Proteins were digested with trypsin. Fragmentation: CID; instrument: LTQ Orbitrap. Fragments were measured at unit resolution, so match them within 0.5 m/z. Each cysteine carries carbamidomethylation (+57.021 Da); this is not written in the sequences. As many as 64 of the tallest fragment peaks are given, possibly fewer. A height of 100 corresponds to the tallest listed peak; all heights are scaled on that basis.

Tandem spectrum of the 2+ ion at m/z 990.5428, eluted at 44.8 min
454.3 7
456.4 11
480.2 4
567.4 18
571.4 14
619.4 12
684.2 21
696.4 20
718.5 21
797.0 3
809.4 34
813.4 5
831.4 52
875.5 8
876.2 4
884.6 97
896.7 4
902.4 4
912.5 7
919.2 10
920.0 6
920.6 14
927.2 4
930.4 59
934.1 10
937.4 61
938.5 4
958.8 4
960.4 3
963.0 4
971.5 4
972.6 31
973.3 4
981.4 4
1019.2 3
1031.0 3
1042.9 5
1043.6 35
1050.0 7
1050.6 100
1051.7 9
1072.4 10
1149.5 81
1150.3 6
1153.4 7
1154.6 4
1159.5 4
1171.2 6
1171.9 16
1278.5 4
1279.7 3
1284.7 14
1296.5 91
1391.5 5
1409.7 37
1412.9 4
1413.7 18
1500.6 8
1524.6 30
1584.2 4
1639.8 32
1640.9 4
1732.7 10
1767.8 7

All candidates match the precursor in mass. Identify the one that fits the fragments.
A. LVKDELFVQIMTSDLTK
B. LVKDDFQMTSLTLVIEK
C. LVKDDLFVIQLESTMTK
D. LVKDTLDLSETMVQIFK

Answer: C

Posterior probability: 99%
Assignments: [(456.4, "b4"), (480.2, "y4"), (567.4, "y5"), (571.4, "b5"), (684.2, "b6"), (696.4, "y6"), (809.4, "y7"), (813.4, "b7-H2O"), (831.4, "b7"), (884.6, "y15^2"), (912.5, "b8-H2O"), (930.4, "b8"), (934.1, "y16^2"), (937.4, "y8"), (938.5, "y8 isotope"), (981.4, "prec-H2O^2"), (1043.6, "b9"), (1050.6, "y9"), (1051.7, "y9 isotope"), (1149.5, "y10"), (1150.3, "y10 isotope"), (1171.9, "b10"), (1278.5, "y11-H2O"), (1284.7, "b11"), (1296.5, "y11"), (1409.7, "y12"), (1413.7, "b12"), (1500.6, "b13"), (1524.6, "y13"), (1639.8, "y14"), (1640.9, "y14 isotope"), (1732.7, "b15"), (1767.8, "y15")]